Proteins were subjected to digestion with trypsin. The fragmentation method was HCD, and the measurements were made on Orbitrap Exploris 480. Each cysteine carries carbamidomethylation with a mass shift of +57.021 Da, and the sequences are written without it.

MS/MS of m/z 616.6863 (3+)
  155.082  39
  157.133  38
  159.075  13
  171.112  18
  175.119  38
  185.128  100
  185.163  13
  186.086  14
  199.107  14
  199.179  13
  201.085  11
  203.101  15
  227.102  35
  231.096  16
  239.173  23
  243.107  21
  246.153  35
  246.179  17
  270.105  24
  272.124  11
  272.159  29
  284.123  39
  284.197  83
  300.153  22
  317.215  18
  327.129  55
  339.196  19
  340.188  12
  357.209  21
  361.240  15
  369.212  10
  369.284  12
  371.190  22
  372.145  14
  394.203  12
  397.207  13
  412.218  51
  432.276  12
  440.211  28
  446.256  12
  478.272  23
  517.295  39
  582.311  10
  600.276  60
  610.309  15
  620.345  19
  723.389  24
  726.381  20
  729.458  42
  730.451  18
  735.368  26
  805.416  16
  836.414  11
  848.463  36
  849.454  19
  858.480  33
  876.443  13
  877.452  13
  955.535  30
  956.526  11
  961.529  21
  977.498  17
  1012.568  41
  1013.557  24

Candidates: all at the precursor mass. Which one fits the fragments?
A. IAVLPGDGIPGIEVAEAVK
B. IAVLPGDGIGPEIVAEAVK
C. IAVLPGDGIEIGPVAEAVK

Final answer: B, IAVLPGDGIGPEIVAEAVK.

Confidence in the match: 99%
Fragment ions: a2 157.133 | b2 185.128 | y2 246.179 | int(PGD) 270.105 | int(AEA) 272.124 | int(GPE) 284.123 | b3 284.197 | int(VAE) 300.153 | y3 317.215 | int(PGDG) 327.129 | int(VAEA) 371.190 | int(IGPE) 397.207 | int(PGDGI) 440.211 | y4 446.256 | y9++ 478.272 | y5 517.295 | b8 723.389 | y15++ 726.381 | y7 729.458 | y8 858.480 | y9 955.535 | y10 1012.568